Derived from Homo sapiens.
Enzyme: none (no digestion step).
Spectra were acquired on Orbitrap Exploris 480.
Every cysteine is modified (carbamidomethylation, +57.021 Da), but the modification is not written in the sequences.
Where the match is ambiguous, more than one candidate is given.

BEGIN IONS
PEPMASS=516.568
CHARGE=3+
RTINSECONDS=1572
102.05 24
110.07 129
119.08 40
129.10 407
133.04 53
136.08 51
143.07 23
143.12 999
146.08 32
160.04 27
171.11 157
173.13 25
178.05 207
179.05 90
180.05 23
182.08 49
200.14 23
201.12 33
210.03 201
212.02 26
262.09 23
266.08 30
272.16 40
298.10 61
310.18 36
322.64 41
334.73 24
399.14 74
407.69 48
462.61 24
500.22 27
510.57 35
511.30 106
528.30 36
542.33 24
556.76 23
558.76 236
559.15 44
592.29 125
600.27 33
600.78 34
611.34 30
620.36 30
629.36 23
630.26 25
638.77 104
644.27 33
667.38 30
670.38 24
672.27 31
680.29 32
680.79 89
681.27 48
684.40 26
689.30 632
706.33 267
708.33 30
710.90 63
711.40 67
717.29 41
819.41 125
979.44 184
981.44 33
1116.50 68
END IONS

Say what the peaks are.
179.05: y1 +C, 266.08: y2 +S, 592.29: y5 +GRL, 706.33: y6 +N, 819.41: y7 +I, 979.44: y8 +C, 1116.50: y9 +H, 558.76: y9++, 638.77: y10++ +C, 689.30: y11++ +T, 171.11: b2 +GI, 272.16: b3 +T, 630.26: y10-NH3++, 680.29: y11-H2O++, 680.79: y11-NH3++, 143.12: a2, 510.57: precursor-H2O+++, 173.13: internal LS-CO, 201.12: internal LS, 262.09: internal TC, 298.10: internal CH, 399.14: internal TCH, 110.07: imm(H), 133.04: imm(C(cam))

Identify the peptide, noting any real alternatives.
{"GITCHCINGRLSC": "secure, 99%"}